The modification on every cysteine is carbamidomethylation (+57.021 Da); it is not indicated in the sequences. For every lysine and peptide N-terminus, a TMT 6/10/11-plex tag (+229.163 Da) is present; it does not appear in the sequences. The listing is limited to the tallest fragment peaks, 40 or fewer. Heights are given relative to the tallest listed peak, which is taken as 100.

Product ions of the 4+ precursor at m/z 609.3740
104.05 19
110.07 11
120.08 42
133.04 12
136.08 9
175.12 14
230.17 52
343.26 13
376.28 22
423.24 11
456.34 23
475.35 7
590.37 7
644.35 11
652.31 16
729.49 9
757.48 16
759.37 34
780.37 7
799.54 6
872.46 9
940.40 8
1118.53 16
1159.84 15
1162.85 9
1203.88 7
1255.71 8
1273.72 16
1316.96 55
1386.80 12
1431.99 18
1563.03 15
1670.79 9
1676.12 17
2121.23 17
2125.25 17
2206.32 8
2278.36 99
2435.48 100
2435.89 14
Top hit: GIEDDLMDLIKKK (0.95)
Chemical formula: C98[13C]16H196N20[15N]4O30S
Calculated mass: 2433.4688 Da
Share of listed intensity explained: 34%
Bonds covered: 7 of 12
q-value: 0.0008
Source protein: Serine/threonine-protein phosphatase CPPED1 (CPPED1, Q9BRF8)
Residues: 302-314
Organism: Homo sapiens
Neutral mass: 2433.467 Da
Fragment ions:
y5 1316.96
whole tag 230.17
b5 759.37
y1 376.28
immonium M 104.05
y6 1431.99
y8 1676.12
b8 1118.53
y7 1563.03
b4 644.35
b6 872.46
y4 1203.88

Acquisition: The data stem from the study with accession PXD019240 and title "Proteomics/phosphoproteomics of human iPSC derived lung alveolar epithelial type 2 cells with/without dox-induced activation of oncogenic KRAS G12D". The sample was sourced from Homo sapiens. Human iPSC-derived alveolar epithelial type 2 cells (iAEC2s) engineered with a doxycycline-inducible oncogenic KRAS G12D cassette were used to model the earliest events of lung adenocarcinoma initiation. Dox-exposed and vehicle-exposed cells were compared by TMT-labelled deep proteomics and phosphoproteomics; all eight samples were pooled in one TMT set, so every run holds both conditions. The peptides come from proteins digested with trypsin. Acquired on Q Exactive HF-X. Multiply charged fragments may be listed at their singly charged m/z, since the data were charge-deconvoluted.